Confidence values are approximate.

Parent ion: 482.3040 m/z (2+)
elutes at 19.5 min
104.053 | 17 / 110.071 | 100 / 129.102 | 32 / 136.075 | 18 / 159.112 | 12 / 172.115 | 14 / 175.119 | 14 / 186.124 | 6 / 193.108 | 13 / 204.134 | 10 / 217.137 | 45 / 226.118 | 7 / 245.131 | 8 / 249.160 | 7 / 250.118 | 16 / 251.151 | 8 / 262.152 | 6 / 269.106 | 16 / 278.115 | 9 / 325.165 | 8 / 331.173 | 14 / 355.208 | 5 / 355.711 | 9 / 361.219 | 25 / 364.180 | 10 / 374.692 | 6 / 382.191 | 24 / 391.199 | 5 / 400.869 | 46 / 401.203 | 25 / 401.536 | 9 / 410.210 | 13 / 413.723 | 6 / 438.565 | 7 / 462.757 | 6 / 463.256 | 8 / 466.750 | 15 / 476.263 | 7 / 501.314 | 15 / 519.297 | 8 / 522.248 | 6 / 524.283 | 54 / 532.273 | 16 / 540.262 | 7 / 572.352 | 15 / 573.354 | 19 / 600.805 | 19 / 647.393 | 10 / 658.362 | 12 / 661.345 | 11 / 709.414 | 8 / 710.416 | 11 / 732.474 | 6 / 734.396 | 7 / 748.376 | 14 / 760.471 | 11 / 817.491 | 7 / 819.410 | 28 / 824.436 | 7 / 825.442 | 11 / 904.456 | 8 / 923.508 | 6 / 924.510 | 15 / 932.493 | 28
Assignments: 129.102 y1-H2O | 136.075 Y immonium | 760.471 b6 | 647.393 b5 | 204.134 y2 | 817.491 b7 | 732.474 a6 | 186.124 y2-H2O
Best hit: LRTYLLGK
Estimated confidence: 90%
Elemental formula: C45H78N12O11
Mass error: +2.2 ppm
Matched intensity: 10%
Bonds covered: 3 of 7
Protein: Phospholipid/glycerol acyltransferase (Amuc_0593, B2UPF3)
Protein positions: 269-276
Taxon: Akkermansia muciniphila
Observed mass: 962.593 Da
Probably mixed in: KNYIVDHALNVR, 3+, precursor 481.27. Ions: 175.119 y1 | 501.314 y4 | 572.352 y5 | 709.414 y6 | 824.436 y7 | 923.508 y8

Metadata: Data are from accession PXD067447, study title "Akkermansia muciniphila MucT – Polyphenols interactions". Sample from Akkermansia muciniphila ATCC BAA-835. The sample: strain: MucT (ATCC BAA-835); material: cells; medium: basal medium; treatment: vehicle control; time: 21 h. Protein digestion was performed with trypsin. Instrument and fragmentation method: Orbitrap Exploris 480, HCD.